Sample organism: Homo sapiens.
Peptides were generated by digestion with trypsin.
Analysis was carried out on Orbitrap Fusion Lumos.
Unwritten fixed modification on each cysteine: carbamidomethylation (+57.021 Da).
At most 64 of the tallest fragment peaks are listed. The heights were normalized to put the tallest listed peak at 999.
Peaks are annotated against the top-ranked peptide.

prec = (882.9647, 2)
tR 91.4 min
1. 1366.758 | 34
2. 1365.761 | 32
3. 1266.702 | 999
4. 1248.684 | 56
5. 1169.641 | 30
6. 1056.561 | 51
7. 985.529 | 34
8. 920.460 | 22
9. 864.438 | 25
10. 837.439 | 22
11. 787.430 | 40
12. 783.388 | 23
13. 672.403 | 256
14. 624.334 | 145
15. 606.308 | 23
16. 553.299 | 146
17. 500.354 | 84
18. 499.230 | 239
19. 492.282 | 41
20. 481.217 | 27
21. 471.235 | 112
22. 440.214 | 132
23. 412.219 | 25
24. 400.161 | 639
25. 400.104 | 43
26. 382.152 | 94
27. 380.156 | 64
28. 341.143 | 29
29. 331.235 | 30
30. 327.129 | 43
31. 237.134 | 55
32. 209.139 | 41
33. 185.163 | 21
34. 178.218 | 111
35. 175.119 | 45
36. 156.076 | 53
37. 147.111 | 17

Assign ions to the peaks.
175.119 y1; 500.354 y4; 672.403 y6; 787.430 y7; 985.529 y9; 1056.561 y10; 1169.641 y11; 1266.702 y12; 1365.761 y13; 400.161 b3; 499.230 b4; 1248.684 y12-H2O; 382.152 b3-H2O; 481.217 b4-H2O; 471.235 a4; 209.139 HV-CO internal; 237.134 HV internal; 1366.758 y13 iso1

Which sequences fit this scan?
{"FDHVPLATPN[+0.9840]GDVLIR": "very high"}

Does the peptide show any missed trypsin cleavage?
No, none.

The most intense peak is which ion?
The signal at m/z 1266.702 corresponds to y12, namely the last 12 residues (PLATPNGDVLIR), charge 1+.

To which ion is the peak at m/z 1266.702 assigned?
m/z: 1266.702 | Ion: y12 | Description: the last 12 residues (PLATPNGDVLIR), charge 1+